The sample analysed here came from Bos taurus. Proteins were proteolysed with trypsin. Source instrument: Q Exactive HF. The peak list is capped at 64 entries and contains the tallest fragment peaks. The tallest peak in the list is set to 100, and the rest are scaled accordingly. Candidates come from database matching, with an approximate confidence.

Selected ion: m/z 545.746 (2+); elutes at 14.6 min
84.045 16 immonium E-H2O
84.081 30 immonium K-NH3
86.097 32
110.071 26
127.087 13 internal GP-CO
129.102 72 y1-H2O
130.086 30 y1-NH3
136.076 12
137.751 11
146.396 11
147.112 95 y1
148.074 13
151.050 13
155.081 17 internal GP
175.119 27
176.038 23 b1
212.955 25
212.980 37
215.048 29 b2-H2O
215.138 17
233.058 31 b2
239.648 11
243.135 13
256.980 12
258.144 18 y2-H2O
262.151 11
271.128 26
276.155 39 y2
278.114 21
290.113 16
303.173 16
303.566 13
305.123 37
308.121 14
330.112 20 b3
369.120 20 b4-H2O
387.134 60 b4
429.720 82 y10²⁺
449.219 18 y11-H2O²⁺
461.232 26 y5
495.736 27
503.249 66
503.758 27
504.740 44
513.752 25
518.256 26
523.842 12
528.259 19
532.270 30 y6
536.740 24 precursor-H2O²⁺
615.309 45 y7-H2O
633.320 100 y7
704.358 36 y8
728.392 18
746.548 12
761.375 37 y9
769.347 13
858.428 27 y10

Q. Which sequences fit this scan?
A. [+27.9949]-M[+15.9949]GPGATAGGAEK
Conf.: probable

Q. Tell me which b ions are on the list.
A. b1, b2, b3 and b4.

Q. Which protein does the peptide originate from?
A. small monomeric GTPase (RAB1A, A0A3Q1N147), residues 192 to 203; the same sequence is also encoded elsewhere (other genes: 1).

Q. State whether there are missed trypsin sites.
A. None.

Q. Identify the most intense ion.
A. At m/z 633.320 the ion is y7, which denotes the last 7 residues (TAGGAEK), charge 1+.